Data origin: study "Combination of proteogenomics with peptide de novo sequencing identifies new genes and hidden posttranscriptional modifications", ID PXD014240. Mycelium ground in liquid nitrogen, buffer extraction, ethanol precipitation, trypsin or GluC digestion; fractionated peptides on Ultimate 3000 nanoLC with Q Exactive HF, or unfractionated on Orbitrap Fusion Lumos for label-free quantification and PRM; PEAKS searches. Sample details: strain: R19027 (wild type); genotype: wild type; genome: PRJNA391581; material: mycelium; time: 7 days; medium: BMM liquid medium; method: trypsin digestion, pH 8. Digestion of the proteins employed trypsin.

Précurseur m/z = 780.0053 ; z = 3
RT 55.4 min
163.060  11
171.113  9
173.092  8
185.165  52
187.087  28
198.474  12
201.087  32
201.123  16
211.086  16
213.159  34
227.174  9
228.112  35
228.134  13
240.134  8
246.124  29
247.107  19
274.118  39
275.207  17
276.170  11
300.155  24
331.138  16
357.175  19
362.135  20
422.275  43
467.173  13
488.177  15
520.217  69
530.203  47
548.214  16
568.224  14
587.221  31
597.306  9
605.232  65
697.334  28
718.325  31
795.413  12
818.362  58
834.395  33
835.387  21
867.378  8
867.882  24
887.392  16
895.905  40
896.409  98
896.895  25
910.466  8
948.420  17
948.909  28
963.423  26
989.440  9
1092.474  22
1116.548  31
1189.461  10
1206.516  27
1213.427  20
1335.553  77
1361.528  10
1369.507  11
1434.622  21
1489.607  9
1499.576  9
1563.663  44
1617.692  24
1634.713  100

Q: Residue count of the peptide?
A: The peptide is 19 residues long.

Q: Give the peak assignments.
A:
| m/z | ion |
|---|---|
| 171.113 | int VA |
| 173.092 | int AE-CO |
| 201.087 | int AE |
| 228.134 | int GVA |
| 246.124 | int SW-CO |
| 247.107 | a2 |
| 274.118 | int SW |
| 275.207 | y2 |
| 276.170 | int FK |
| 300.155 | int VAE |
| 331.138 | int SWG |
| 357.175 | int GVAE |
| 362.135 | b3 |
| 422.275 | y3 |
| 520.217 | a4 |
| 530.203 | b4-H2O |
| 548.214 | b4 |
| 587.221 | b5-H2O |
| 605.232 | b5 |
| 697.334 | y5 |
| 834.395 | y6 |
| 867.378 | y14²⁺ |
| 887.392 | y15-NH3²⁺ |
| 895.905 | y15²⁺ |
| 963.423 | y7 |
| 1092.474 | y8 |
| 1206.516 | y9 |
| 1335.553 | y10 |
| 1434.622 | y11 |
| 1563.663 | y12 |
| 1617.692 | y13-NH3 |
| 1634.713 | y13 |

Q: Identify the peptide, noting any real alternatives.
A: (pyro)-QYSWGVAEVENEEHC(cam)DFKK
Est. probability: 0.99

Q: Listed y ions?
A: y2, y3, y5, y6, y7, y8, y9, y10, y11, y12, y13, y14 and y15.

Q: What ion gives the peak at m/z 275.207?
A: At m/z 275.207: y2, corresponding to the last 2 residues (KK), charge 1+.

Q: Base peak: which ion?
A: What appears at m/z 1634.713 is y13, namely the last 13 residues (AEVENEEHCDFKK), charge 1+.